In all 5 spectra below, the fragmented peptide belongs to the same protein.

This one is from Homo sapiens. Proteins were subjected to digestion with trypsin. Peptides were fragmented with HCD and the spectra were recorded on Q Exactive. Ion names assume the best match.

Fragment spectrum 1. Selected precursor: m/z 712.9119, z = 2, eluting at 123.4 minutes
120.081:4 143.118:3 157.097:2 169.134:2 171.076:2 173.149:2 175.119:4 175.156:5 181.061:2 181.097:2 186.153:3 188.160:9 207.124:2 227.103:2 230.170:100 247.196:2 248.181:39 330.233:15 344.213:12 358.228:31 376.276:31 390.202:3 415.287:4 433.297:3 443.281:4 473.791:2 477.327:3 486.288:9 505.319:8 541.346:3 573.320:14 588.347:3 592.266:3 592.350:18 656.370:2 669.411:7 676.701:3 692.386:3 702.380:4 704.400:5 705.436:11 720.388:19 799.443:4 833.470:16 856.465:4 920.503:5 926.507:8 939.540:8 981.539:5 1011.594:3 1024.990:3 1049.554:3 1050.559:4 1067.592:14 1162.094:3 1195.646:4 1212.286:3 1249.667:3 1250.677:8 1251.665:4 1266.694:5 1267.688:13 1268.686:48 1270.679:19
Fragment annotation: 120.08 immonium F, 230.17 whole tag, 330.23 a1, 344.21 y4-H2O++, 358.23 b1, 376.28 y1, 486.29 b2, 505.32 y2, 573.32 b3, 592.35 y3, 702.38 b4-H2O, 704.40 precursor-NH3++, 705.44 y4, 720.39 b4, 833.47 b5, 920.50 b6, 939.54 y6, 1049.55 b7, 1050.56 y7-NH3, 1067.59 y7
Candidates, best first:
* (tmt)-QQSFLSEK(tmt): 99%

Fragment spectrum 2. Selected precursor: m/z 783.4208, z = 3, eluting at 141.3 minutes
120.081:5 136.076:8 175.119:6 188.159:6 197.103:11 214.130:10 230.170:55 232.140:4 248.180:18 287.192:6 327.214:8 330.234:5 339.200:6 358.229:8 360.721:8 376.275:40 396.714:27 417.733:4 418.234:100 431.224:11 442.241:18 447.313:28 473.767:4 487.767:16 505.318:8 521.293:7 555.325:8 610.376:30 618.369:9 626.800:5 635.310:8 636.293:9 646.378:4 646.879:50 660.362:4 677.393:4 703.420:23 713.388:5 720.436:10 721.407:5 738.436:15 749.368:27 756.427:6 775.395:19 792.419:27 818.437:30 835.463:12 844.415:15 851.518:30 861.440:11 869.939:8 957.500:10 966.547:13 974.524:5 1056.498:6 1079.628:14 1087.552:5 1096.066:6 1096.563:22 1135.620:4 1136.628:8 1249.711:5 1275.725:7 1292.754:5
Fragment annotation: 136.08 immonium Y, 214.13 GR internal, 230.17 whole tag, 287.19 b1, 327.21 LGR internal, 330.23 a2, 339.20 b4++, 358.23 b2, 376.28 y1, 396.71 b5++, 442.24 GRLD internal, 447.31 y2, 521.29 b3, 610.38 y3, 618.37 y8++, 626.80 b9-NH3++, 635.31 b9++, 646.88 y9++, 660.36 b4-NH3, 677.39 b4, 703.42 y10++, 721.41 y4-NH3, 738.44 y4, 749.37 b11++, 775.40 b5-NH3, 792.42 b5, 851.52 y5, 869.94 b13++, 966.55 y6, 1056.50 b7, 1079.63 y7, 1275.73 y9-NH3, 1292.75 y9
Candidates, best first:
* (tmt)-GAYRDC(triox)LGRLDLQYAK(tmt): 90%

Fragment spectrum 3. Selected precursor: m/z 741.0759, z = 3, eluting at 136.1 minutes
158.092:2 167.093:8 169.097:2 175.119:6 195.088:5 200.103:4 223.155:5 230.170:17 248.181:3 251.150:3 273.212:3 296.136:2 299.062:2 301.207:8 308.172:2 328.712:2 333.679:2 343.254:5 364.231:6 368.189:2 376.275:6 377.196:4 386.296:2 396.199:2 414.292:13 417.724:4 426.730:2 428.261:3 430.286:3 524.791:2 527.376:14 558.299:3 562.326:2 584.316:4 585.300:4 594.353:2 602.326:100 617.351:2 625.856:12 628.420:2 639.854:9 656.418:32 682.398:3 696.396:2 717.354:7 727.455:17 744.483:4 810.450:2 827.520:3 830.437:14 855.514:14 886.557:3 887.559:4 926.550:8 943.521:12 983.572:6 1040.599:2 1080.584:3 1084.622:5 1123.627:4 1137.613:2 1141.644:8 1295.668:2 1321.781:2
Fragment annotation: 158.09 y1-NH3, 167.09 GH-CO internal, 169.10 PA internal, 175.12 y1, 195.09 GH internal, 200.10 AQ internal, 223.16 HI-CO internal, 230.17 whole tag, 251.15 HI internal, 273.21 a1, 296.14 TGH internal, 301.21 b1, 308.17 GHI internal, 386.30 a2, 414.29 b2, 527.38 b3, 584.32 y6-H2O, 585.30 y6-NH3, 602.33 y6, 628.42 a4, 639.85 b11++, 656.42 b4, 696.40 b12++, 717.35 y7, 727.46 b5, 810.45 b14++, 827.52 a6, 830.44 y8, 855.51 b6, 926.55 b7, 943.52 y9, 983.57 b8, 1080.58 y10, 1084.62 b9, 1123.63 b10-H2O, 1141.64 b10, 1295.67 y13
Candidates, best first:
* (tmt)-ALLEAQAGTGHIIDPATSAR: 99%

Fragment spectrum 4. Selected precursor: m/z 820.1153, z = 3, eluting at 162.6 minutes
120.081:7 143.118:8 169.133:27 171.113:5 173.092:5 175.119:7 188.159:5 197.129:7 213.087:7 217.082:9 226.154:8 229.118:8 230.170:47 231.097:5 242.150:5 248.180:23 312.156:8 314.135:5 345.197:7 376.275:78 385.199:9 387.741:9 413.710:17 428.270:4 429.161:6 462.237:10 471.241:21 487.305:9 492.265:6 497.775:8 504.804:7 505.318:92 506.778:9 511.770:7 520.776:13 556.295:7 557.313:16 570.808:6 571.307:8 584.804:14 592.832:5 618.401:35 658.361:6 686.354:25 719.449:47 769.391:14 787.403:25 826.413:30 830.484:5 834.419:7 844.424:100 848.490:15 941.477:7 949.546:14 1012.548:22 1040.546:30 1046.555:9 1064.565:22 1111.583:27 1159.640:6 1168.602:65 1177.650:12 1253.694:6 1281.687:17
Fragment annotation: 143.12 VA-CO internal, 169.13 PV-CO internal, 171.11 VA internal, 197.13 PV internal, 213.09 TE-H2O internal, 217.08 DT internal, 229.12 LD internal, 230.17 whole tag, 231.10 TE internal, 242.15 AGI internal, 376.28 y1, 428.27 b2, 487.31 y2-H2O, 505.32 y2, 557.31 b3, 618.40 y3, 658.36 a4, 686.35 b4, 719.45 y4, 769.39 b5-H2O, 787.40 b5, 826.41 b6-H2O, 830.48 y5-H2O, 844.42 b6, 848.49 y5, 941.48 b7, 949.55 y6, 1012.55 a8, 1040.55 b8, 1046.56 y7-H2O, 1064.57 y7, 1111.58 b9, 1159.64 y8-H2O, 1168.60 b10, 1177.65 y8, 1253.69 a11, 1281.69 b11
Candidates, best first:
* (tmt)-PTEETGPVAGILDTETLEK(tmt): 99%

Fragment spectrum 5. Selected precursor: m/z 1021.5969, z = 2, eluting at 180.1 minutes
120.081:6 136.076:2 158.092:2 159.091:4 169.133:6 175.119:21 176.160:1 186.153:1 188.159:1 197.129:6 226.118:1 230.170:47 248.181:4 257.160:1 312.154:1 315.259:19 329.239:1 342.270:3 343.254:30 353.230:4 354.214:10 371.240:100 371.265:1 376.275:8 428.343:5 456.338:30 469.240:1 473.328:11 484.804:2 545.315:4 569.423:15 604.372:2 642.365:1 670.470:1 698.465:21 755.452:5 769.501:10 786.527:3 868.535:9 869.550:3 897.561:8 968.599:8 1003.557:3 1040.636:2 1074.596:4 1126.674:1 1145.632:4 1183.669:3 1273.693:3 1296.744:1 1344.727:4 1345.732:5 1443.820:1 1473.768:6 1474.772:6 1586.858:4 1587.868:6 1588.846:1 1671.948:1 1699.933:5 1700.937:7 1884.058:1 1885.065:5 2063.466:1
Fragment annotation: 120.08 immonium F, 158.09 y1-NH3, 169.13 PV-CO internal, 175.12 y1, 197.13 PV internal, 230.17 whole tag, 257.16 y2-NH3, 312.15 DPV internal, 315.26 a1, 343.25 b1, 353.23 y3-H2O, 354.21 y3-NH3, 371.24 y3, 428.34 a2, 456.34 b2, 469.24 y4-NH3, 569.42 b3, 670.47 a4, 698.47 b4, 769.50 b5, 897.56 b6, 968.60 b7, 1003.56 y9, 1074.60 y10, 1126.67 b9, 1145.63 y11, 1273.69 y12, 1344.73 y13, 1345.73 y13 M+1, 1473.77 y14, 1474.77 y14 M+1, 1586.86 y15, 1587.87 y15 M+1, 1671.95 b14, 1699.93 y16, 1700.94 y16 M+1
Candidates, best first:
* (tmt)-ILLEAQAASGFLLDPVR: 99%

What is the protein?
Plectin (PLEC, Q15149).